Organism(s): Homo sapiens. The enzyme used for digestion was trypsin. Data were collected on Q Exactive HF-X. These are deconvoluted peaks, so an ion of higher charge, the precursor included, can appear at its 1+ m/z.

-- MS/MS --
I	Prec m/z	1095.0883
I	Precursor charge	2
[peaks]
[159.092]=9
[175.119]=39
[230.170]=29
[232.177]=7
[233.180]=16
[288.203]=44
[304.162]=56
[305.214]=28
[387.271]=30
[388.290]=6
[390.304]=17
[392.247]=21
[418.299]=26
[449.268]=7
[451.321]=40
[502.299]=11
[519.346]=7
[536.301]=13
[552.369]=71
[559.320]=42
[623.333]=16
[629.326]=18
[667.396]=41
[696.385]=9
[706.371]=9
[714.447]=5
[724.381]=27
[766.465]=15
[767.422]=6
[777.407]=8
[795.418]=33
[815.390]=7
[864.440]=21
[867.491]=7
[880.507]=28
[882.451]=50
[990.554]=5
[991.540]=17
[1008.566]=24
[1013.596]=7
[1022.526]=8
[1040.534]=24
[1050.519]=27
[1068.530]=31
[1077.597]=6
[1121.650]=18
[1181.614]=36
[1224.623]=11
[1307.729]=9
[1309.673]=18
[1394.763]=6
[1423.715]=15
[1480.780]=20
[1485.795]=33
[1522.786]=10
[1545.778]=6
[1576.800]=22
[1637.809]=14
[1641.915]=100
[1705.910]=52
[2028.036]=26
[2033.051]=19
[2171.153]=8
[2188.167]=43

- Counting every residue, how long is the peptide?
  Residues: 15.

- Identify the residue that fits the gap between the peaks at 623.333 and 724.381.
  The step is 101.048; threonine (T) has residue mass 101.048 and matches it.

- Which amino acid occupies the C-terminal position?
  Lysine [K].

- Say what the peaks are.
  159.092 -> imm(W); 305.214 -> cleaved tag; 392.247 -> b1; 449.268 -> b2; 451.321 -> y1; 536.301 -> b3; 552.369 -> y2; 623.333 -> b4; 667.396 -> y3; 696.385 -> a5; 706.371 -> b5-H2O; 724.381 -> b5; 766.465 -> y4; 767.422 -> a6; 777.407 -> b6-H2O; 795.418 -> b6; 864.440 -> b7-H2O; 880.507 -> y5; 882.451 -> b7; 990.554 -> y6-H2O; 991.540 -> y6-NH3; 1008.566 -> y6; 1040.534 -> a8; 1050.519 -> b8-H2O; 1068.530 -> b8; 1121.650 -> y7; 1181.614 -> b9; 1307.729 -> y8; 1309.673 -> b10; 1394.763 -> y9; 1423.715 -> b11; 1522.786 -> b12; 1637.809 -> b13

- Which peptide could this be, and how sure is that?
  [+304.2071]-SGSSTASWIQNVDTK[+304.2071]
Posterior probability: 99%

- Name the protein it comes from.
  Apolipoprotein B-100 (APOB, P04114), residues 2241 to 2255.

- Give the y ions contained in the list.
  y1, y2, y3, y4, y5, y6, y7, y8 and y9.